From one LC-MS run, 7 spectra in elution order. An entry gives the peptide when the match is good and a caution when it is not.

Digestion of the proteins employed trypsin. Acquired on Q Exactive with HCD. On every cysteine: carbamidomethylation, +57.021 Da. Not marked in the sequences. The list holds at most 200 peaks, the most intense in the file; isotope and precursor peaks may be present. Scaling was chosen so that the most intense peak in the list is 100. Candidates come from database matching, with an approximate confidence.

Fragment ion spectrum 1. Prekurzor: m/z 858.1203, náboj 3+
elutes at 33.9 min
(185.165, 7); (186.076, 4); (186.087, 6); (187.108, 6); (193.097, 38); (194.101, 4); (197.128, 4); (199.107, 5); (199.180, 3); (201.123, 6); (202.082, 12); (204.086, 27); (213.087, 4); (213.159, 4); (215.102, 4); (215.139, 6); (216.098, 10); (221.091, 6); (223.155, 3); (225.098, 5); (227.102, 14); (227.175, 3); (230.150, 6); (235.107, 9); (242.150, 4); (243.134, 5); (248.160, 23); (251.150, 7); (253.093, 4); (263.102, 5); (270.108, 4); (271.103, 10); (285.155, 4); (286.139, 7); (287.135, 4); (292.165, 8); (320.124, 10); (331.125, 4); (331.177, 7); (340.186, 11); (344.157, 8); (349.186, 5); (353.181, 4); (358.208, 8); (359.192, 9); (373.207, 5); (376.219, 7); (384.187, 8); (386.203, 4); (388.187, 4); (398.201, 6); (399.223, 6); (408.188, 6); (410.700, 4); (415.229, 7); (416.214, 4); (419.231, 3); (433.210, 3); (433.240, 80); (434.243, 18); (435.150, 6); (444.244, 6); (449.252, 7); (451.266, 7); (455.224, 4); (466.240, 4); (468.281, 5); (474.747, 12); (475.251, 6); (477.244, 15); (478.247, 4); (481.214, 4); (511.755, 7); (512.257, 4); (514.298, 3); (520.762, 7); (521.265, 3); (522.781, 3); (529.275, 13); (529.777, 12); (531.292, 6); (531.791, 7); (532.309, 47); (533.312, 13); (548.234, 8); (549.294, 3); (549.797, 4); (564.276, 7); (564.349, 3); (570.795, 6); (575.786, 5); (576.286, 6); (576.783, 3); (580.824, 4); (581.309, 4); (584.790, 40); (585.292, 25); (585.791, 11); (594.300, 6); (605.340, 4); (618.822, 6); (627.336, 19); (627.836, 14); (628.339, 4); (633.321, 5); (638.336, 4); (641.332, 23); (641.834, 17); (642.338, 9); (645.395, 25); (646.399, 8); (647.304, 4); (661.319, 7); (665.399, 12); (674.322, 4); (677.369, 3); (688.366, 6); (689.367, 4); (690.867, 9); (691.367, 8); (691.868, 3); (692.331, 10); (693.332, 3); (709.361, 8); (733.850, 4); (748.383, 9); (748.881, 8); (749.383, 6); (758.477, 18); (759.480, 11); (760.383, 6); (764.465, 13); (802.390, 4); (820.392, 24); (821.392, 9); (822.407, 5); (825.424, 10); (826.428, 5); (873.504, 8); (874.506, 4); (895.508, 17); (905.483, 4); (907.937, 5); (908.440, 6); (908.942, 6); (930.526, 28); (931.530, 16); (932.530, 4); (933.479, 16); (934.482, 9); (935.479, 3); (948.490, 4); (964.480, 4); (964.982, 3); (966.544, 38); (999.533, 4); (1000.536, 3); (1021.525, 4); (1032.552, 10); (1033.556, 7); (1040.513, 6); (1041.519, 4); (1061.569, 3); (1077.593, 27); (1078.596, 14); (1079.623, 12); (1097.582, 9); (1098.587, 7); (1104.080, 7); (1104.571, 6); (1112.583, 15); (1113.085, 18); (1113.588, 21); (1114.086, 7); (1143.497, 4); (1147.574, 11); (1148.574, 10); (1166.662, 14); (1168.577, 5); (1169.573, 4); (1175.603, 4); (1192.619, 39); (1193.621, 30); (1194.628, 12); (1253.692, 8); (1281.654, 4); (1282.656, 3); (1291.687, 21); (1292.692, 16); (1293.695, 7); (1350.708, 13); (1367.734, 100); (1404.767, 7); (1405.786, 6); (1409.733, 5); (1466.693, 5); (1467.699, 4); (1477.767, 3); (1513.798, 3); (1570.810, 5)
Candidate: GYKPELHSQQLVDFGDLLVGQTK
Reliability: 99%
Calculated monoisotopic mass: 2571.3333 Da | Explained intensity: 61% | Order not fixed by the main ion series: G1-Y2, P4-E5, S8-Q9, T22-K23
Identified fragments: 185.165 [int. LV-CO], 186.087 [int. GQ], 187.108 [int. VD-CO], 193.097 [a(2)], 194.101 [a(2) isotope], 199.107 [int. PE-CO], 199.180 [int. LL-CO], 213.159 [int. LV], 215.102 [int. VD], 215.139 [int. EL-CO], 216.098 [int. SQ], 221.091 [b(2)], 223.155 [int. LH-CO], 225.098 [int. HS], 227.102 [int. PE], 227.175 [int. LL], 230.150 [y(2)-H2O], 235.107 [int. DF-CO], 242.150 [int. QL], 243.134 [int. EL], 248.160 [y(2)], 251.150 [int. LH], 263.102 [int. DF], 285.155 [int. VGQ], 286.139 [int. GDL], 287.135 [int. GQT], 292.165 [int. YK], 320.124 [int. DFG], 331.177 [b(3)-H2O], 340.186 [int. PEL], 344.157 [int. SQQ], 349.186 [b(3)], 358.208 [y(3)-H2O], 359.192 [y(3)-NH3], 376.219 [y(3)], 386.203 [int. VGQT], 399.223 [int. GDLL], 415.229 [y(4)-H2O], 416.214 [y(4)-NH3], 433.210 [int. FGDL], 433.240 [y(4)], 434.243 [y(4) isotope], 435.150 [int. DFGD], 466.240 [int. LHSQ], 468.281 [int. KPEL], 475.251 [int. LVDF], 477.244 [int. PELH], 478.247 [int. PELH isotope], 481.214 [int. HSQQ], 511.755 [b(9)-H2O^2+], 512.257 [b(9)-H2O^2+ isotope], 514.298 [y(5)-H2O], 520.762 [b(9)^2+], 521.265 [b(9)^2+ isotope], 532.309 [y(5)], 533.312 [y(5) isotope], 564.276 [int. PELHS], 575.786 [b(10)-H2O^2+], 576.286 [b(10)-H2O^2+ isotope], 576.783 [b(10)-H2O^2+ 2nd isotope], 584.790 [b(10)^2+], 585.292 [b(10)^2+ isotope], 585.791 [b(10)^2+ 2nd isotope], 641.332 [b(11)^2+], 641.834 [b(11)^2+ isotope], 642.338 [b(11)^2+ 2nd isotope], 645.395 [y(6)], 646.399 [y(6) isotope], 688.366 [b(6)], 689.367 [b(6) isotope], 690.867 [b(12)^2+], 691.367 [b(12)^2+ isotope], 691.868 [b(12)^2+ 2nd isotope], 692.331 [int. PELHSQ], 693.332 [int. PELHSQ isotope], 748.383 [b(13)^2+], 748.881 [b(13)^2+ isotope], 749.383 [b(13)^2+ 2nd isotope], 758.477 [y(7)], 759.480 [y(7) isotope], 825.424 [b(7)], 826.428 [b(7) isotope], 873.504 [y(8)], 874.506 [y(8) isotope], 907.937 [b(16)^2+], 908.440 [b(16)^2+ isotope], 908.942 [b(16)^2+ 2nd isotope], 930.526 [y(9)], 931.530 [y(9) isotope], 932.530 [y(9) 2nd isotope], 964.480 [b(17)^2+], 964.982 [b(17)^2+ isotope], 999.533 [y(18)^2+], 1040.513 [b(9)], 1041.519 [b(9) isotope], 1077.593 [y(10)], 1078.596 [y(10) isotope], 1112.583 [y(20)^2+], 1113.085 [y(20)^2+ isotope], 1113.588 [y(20)^2+ 2nd isotope], 1114.086 [y(20)^2+ 3rd isotope], 1168.577 [b(10)], 1169.573 [b(10) isotope], 1175.603 [y(11)-NH3], 1192.619 [y(11)], 1193.621 [y(11) isotope], 1194.628 [y(11) 2nd isotope], 1281.654 [b(11)], 1282.656 [b(11) isotope], 1291.687 [y(12)], 1292.692 [y(12) isotope], 1293.695 [y(12) 2nd isotope], 1404.767 [y(13)]

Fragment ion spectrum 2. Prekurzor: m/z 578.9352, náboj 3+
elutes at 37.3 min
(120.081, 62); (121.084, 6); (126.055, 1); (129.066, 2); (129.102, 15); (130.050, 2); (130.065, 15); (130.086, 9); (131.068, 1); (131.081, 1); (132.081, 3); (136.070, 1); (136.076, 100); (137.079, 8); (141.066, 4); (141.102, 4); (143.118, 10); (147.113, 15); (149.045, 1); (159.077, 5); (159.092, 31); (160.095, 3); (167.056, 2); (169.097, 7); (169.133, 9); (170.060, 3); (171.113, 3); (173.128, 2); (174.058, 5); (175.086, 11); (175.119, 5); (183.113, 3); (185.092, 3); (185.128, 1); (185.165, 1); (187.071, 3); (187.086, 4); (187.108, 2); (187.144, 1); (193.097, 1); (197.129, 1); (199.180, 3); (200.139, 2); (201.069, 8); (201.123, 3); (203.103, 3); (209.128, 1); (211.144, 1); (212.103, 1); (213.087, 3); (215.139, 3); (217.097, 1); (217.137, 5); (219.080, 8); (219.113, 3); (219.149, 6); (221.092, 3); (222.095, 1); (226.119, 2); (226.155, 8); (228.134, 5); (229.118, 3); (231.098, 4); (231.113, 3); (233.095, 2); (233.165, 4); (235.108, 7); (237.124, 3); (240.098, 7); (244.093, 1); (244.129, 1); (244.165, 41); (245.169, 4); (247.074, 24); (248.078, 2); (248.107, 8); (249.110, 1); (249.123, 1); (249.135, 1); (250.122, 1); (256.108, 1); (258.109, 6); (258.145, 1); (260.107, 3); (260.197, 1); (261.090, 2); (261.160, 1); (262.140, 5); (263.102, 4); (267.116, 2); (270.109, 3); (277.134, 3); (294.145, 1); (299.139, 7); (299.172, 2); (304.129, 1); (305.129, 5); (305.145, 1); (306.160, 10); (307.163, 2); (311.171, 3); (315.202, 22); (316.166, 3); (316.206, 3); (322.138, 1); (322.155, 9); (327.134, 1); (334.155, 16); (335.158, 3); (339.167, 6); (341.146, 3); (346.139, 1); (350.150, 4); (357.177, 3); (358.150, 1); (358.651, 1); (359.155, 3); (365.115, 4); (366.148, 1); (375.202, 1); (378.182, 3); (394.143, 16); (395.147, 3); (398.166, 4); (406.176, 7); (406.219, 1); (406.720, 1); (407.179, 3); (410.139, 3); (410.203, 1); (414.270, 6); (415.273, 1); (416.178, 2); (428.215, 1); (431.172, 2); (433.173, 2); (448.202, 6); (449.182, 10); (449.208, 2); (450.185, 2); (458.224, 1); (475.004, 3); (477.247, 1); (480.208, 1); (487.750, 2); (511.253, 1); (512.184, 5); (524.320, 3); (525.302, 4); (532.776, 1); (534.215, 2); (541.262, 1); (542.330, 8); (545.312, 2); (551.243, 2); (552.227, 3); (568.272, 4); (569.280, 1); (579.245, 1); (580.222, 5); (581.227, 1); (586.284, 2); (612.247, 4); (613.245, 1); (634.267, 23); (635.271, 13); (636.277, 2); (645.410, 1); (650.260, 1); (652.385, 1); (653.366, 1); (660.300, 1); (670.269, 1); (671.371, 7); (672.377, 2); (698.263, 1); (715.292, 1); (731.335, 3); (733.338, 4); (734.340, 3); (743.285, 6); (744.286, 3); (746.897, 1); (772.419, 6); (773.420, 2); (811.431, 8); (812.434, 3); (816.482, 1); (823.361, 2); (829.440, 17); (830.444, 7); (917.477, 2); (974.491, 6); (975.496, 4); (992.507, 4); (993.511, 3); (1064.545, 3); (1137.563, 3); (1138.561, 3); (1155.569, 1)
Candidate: not identified

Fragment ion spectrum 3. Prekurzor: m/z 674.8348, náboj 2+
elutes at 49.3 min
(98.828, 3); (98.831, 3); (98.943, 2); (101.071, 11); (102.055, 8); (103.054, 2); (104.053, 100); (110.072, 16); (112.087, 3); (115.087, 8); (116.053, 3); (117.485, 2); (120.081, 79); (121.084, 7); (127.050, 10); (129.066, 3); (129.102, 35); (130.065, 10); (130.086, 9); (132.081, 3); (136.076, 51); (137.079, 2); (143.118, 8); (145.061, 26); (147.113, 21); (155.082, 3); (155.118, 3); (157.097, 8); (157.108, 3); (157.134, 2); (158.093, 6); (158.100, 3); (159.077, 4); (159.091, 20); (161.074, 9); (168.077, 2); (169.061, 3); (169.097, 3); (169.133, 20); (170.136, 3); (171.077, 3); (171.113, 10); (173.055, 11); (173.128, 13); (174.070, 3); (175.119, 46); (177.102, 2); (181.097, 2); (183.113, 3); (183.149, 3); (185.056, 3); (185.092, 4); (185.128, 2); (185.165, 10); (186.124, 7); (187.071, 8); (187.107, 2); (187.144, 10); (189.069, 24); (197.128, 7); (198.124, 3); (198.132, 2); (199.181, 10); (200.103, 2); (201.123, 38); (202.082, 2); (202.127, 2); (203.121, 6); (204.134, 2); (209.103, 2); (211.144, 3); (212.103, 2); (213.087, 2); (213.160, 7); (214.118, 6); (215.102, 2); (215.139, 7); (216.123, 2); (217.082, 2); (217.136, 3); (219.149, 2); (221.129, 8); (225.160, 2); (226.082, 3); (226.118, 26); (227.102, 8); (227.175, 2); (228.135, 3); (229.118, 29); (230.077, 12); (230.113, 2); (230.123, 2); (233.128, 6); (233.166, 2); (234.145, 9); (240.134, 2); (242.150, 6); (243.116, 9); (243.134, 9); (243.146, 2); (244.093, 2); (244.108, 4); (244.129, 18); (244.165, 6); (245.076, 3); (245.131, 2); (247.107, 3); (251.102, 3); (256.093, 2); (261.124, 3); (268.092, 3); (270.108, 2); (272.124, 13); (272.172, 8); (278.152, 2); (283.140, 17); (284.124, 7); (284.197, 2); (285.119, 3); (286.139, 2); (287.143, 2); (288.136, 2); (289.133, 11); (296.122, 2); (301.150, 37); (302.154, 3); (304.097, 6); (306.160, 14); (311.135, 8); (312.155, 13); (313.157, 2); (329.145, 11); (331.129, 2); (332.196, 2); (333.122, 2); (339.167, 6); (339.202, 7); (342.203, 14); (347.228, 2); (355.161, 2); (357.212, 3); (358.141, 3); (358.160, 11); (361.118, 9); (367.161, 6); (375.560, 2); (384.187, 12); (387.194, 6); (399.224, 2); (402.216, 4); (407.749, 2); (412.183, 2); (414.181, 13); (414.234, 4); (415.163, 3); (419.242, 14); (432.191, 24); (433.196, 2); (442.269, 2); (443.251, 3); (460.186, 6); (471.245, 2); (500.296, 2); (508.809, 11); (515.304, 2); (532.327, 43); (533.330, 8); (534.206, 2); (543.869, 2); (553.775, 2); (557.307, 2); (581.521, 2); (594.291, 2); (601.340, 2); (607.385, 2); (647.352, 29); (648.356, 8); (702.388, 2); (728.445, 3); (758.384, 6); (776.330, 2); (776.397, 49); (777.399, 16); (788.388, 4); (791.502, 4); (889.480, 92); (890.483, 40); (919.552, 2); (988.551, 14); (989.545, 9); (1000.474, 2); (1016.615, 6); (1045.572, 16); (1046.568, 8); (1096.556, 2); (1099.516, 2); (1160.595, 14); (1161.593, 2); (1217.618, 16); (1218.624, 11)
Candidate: unknown

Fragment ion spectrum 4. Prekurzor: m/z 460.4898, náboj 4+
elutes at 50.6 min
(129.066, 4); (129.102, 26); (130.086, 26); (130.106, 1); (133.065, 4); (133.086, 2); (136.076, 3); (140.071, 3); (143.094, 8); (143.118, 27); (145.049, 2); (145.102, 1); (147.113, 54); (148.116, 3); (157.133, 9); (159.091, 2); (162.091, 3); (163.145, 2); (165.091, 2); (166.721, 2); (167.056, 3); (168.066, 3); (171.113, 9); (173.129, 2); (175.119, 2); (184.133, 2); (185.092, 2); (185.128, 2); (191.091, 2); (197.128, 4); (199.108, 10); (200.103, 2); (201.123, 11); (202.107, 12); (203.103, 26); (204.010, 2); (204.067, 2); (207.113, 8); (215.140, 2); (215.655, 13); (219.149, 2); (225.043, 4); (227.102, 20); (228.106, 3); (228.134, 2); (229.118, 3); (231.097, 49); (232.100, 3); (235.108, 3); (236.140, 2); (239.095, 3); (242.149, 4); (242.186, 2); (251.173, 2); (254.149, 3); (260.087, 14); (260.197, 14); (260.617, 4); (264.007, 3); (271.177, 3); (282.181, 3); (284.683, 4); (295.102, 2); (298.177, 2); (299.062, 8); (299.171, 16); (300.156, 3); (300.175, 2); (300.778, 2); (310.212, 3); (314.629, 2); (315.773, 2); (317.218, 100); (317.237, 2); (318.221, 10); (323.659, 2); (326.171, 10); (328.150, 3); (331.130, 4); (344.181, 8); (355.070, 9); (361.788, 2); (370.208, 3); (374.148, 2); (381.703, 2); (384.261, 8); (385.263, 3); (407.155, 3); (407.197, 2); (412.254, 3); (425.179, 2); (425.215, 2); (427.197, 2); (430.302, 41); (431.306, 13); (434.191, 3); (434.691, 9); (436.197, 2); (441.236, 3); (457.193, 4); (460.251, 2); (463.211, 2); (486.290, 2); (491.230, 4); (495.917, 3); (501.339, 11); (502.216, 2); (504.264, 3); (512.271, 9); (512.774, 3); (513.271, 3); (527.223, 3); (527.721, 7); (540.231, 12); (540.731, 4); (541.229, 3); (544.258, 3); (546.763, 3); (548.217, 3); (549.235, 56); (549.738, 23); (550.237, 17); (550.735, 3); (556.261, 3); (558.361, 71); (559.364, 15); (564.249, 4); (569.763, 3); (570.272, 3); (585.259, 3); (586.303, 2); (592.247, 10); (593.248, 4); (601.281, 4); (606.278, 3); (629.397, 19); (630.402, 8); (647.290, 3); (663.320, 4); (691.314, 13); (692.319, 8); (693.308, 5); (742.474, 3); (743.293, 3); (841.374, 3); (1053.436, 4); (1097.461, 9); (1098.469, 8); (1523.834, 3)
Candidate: no peptide assigned

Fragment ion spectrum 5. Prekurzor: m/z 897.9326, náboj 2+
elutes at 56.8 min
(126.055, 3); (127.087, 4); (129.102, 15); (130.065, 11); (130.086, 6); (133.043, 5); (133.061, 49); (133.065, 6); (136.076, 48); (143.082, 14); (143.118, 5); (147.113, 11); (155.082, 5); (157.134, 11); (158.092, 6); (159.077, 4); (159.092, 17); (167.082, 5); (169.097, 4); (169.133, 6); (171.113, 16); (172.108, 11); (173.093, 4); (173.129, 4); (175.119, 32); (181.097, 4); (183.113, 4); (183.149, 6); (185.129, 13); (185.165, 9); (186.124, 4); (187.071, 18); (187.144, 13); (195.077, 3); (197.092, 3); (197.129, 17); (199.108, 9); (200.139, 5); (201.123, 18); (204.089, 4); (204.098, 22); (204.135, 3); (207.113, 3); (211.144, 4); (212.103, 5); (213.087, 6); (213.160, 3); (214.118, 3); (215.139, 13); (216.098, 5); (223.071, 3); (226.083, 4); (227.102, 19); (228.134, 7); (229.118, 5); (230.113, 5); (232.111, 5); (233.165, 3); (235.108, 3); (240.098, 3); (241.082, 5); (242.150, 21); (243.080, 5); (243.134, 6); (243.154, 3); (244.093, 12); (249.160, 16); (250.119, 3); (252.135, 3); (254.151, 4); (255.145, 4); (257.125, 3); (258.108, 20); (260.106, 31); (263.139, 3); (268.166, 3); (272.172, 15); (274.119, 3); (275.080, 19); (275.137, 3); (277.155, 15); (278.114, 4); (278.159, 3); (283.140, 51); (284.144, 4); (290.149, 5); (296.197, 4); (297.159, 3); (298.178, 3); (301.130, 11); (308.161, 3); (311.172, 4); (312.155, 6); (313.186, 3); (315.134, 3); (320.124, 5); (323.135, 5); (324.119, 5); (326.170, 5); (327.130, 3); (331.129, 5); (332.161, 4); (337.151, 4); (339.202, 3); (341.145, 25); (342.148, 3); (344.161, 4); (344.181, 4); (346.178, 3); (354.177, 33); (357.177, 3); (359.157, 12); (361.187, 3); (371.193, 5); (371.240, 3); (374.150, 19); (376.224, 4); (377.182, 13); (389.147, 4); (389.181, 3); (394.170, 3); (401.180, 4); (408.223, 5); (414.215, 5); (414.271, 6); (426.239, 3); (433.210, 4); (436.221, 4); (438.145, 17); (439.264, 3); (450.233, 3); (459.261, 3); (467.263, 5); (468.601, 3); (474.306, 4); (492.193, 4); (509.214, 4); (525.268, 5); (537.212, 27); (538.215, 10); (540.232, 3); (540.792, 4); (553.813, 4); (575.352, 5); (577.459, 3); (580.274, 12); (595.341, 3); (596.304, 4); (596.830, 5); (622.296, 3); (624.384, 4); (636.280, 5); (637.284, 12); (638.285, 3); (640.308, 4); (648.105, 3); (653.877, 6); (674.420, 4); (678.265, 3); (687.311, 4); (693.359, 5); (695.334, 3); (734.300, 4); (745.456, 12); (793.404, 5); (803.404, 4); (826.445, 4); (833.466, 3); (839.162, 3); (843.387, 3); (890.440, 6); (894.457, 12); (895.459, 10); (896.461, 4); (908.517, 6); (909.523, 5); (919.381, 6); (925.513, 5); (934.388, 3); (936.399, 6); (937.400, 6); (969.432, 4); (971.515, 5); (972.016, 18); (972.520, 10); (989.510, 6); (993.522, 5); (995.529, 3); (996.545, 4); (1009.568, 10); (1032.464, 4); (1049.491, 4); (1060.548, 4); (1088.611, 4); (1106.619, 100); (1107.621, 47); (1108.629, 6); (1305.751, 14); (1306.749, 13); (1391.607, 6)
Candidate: no reliable match

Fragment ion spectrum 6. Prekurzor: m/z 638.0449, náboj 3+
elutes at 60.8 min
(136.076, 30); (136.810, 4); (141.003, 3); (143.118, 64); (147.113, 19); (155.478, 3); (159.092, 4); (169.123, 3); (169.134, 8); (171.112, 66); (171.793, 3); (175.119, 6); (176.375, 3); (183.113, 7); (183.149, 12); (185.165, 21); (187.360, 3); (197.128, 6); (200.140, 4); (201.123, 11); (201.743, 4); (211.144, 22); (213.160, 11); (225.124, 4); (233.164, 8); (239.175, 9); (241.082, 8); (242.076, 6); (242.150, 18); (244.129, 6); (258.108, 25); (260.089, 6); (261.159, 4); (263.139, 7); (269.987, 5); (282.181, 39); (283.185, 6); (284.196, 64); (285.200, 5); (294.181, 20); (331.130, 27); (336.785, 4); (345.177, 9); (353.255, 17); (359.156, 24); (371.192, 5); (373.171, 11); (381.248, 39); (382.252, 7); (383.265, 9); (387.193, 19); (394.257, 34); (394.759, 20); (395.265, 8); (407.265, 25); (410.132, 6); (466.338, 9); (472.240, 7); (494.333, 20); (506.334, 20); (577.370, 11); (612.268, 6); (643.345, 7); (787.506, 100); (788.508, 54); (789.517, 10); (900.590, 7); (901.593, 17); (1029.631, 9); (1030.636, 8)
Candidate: no peptide assigned

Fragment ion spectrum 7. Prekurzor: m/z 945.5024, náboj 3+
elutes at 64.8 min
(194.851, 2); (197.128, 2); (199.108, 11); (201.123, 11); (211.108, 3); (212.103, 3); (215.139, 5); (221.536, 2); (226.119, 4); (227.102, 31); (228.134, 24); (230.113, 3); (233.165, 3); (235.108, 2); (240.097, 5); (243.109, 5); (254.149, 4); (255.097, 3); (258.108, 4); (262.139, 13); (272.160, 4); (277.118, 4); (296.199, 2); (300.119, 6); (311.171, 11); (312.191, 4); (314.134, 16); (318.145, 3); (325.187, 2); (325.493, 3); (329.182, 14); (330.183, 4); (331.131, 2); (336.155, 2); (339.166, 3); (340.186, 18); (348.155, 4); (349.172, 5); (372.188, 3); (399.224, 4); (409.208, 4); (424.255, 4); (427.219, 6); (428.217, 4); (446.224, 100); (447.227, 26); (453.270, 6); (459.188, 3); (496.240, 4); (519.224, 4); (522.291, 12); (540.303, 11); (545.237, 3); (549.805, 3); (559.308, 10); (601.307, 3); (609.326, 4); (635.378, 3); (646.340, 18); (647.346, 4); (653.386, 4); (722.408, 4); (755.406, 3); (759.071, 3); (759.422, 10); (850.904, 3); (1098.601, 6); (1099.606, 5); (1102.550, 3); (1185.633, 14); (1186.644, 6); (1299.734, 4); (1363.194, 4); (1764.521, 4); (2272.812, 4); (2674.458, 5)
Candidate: not identified